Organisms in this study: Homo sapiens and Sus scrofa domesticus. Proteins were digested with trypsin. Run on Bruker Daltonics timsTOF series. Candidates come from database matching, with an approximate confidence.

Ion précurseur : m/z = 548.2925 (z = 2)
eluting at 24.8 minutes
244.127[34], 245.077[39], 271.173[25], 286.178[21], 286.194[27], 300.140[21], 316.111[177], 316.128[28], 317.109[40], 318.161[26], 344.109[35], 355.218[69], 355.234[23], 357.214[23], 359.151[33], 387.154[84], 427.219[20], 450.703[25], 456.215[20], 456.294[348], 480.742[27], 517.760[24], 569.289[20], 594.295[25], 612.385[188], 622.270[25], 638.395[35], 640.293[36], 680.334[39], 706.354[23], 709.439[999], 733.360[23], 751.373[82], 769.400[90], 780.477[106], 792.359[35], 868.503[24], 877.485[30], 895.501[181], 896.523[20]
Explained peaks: 709.439 = y_7; 456.294 = y_4; 612.385 = y_6; 895.501 = y_9; 316.111 = b_3; 780.477 = y_8; 387.154 = b_4; 355.218 = y_7++; 245.077 = int(ED); 640.293 = b_7; 877.485 = y_9-H2O
Call: AEDAPGVPLRA (0.99)
Matched intensity: 72% | Bonds covered: 5 of 10 | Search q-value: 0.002 | Measured neutral mass: 1094.570 Da | Specificity: one end was not made by the enzyme | Residues whose order the peaks leave open: A1-E2, G6-V7, P8-A11